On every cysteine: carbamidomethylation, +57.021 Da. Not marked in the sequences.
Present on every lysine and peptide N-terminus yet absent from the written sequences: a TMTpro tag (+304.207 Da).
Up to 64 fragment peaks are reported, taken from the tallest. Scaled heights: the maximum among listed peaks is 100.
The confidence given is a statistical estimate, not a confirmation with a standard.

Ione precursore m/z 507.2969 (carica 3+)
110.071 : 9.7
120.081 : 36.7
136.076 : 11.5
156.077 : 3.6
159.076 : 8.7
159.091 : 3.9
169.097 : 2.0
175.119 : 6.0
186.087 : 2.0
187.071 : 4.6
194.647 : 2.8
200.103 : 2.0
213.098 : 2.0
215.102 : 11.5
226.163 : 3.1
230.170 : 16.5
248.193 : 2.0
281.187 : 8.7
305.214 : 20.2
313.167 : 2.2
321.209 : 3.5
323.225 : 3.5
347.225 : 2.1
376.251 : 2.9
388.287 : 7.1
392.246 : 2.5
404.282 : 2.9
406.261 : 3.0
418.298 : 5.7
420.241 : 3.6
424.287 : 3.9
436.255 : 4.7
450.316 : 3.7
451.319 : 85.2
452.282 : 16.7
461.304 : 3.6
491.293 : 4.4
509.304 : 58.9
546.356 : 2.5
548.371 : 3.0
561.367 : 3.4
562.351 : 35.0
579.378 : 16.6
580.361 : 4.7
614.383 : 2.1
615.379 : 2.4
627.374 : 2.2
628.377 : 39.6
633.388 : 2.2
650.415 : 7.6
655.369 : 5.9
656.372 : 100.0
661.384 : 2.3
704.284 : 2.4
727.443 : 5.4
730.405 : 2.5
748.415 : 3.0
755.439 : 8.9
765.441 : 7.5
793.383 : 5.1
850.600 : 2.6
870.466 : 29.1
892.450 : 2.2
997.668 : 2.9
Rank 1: FGFVDAQK
Confidence: 0.99
Monoisotopic mass: 1518.8692 Da
Mass error: -0.2 ppm
Explained intensity: 76%
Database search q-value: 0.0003
Species: Mus musculus
Precursor neutral mass: 1518.869 Da
Order taken from the database: none
Peak labels: y1 451.319 | y1++ 226.163 | y2 579.378 | y3 650.415 | y4 765.441 | b1 452.282 | b2 509.304 | b3 656.372 | b4 755.439 | b5 870.466 | y2-H2O 561.367 | y2-NH3 562.351 | y3-NH3 633.388 | y4-NH3 748.415 | b2-H2O 491.293 | a1 424.287 | a3 628.377 | a4 727.443 | int. DA-CO 159.076 | int. DA 187.071 | int. AQ 200.103 | int. VD 215.102 | Imm-F 120.081 | intact tag 305.214

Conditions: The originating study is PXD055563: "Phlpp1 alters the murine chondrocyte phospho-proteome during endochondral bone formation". The sample comes from Mus musculus. Sample conditions: material: chondrocytes; extract: total protein (unenriched); fraction: 04. Proteolytic enzyme: trypsin. Data were collected on Orbitrap Fusion Lumos.